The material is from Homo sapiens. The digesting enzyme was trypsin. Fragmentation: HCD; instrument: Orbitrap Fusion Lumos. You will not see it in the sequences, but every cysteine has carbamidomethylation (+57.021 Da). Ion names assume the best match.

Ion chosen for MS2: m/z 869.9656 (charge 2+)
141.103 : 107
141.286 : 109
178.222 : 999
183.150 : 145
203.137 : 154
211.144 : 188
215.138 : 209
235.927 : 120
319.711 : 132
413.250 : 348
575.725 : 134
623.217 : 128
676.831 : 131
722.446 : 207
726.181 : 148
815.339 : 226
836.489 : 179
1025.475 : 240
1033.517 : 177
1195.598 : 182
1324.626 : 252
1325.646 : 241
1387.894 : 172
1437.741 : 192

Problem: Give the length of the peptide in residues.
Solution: The peptide has 15 residues.

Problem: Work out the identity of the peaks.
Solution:
y2: 203.137
b3: 413.250
b6: 722.446
b7: 836.489
b10: 1195.598
b11: 1324.626
b12: 1437.741

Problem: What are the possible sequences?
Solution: GK[GG]LPIVNEDDELVAI
Estimated confidence: 99%

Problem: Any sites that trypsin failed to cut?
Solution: None present.